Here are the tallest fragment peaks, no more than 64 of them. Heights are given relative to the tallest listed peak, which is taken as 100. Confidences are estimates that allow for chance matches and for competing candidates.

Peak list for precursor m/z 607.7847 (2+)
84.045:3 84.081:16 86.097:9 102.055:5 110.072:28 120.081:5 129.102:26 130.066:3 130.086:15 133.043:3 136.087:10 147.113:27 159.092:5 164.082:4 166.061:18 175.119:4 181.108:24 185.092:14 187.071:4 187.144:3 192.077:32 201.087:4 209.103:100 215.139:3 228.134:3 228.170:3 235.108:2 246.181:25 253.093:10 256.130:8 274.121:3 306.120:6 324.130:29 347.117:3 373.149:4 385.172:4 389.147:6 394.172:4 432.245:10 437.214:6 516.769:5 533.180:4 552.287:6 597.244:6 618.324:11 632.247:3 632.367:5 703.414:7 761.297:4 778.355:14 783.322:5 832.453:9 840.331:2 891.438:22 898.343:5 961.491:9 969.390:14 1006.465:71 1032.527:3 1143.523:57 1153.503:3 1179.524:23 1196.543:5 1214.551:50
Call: AHDLC[+57.0215]WGEVK
Match probability: 99%
PTMs: carbamidomethylation on C5
Bond coverage: 8 of 9
Protein: Phospholipase A2-like central domain-containing protein (NEMVEDRAFT_v1g39271, A7RYD7)
Organism: Nematostella vectensis
Neutral mass: 1213.555 Da
Order not shown by the fragments: G7-E8
Annotation: [(84.045, "immonium E-H2O"), (84.081, "immonium K-NH3"), (86.097, "immonium L/I"), (102.055, "immonium E"), (110.072, "immonium H"), (129.102, "y1-H2O"), (130.086, "y1-NH3"), (133.043, "immonium C(cam)"), (147.113, "y1"), (159.092, "immonium W"), (181.108, "a2"), (187.071, "int. GE"), (209.103, "b2"), (228.170, "y2-H2O"), (246.181, "y2"), (253.093, "int. HD"), (274.121, "int. LC[+57.0215]"), (306.120, "b3-H2O"), (324.130, "b3"), (347.117, "int. C[+57.0215]W"), (373.149, "int. WGE"), (389.147, "int. DLC[+57.0215]"), (432.245, "y4"), (437.214, "b4"), (533.180, "int. C[+57.0215]WGE"), (597.244, "b5"), (618.324, "y5"), (778.355, "y6"), (783.322, "b6"), (891.438, "y7"), (969.390, "b8"), (1006.465, "y8"), (1143.523, "y9")]

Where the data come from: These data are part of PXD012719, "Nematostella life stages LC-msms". Species of origin: Nematostella vectensis. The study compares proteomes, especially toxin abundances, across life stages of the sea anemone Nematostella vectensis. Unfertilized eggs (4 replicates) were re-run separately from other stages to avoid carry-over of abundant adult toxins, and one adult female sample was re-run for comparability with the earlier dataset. The peptides result from digestion with trypsin. Instrument = Q Exactive. Fragment peaks have been charge-reduced to 1+ wherever their charge could be determined.